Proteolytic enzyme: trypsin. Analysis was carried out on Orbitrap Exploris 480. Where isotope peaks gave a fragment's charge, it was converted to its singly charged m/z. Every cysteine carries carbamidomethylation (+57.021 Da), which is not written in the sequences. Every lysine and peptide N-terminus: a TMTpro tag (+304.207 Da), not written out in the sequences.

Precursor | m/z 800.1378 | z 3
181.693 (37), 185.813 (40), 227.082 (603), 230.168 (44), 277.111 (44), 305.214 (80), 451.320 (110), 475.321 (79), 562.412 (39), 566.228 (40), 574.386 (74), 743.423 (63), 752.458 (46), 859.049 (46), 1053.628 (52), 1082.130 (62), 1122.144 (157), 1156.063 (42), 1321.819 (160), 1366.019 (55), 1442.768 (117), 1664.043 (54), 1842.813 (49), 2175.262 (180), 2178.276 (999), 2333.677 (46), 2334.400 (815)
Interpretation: GIVQM[Oxidation]LDLLRPVYEK, good, 90%
Mods: oxidation on M5; Calculated monoisotopic mass: 2397.3951 Da; Share of listed intensity explained: 14%; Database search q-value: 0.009; Order not fixed by the main ion series: G1-I2, Q4-D7, L8-V12, Y13-E14
Fragment matches: 451.32: y1, 743.42: y3, 1321.82: y8, 475.32: b2, 574.39: b3, 305.21: intact tag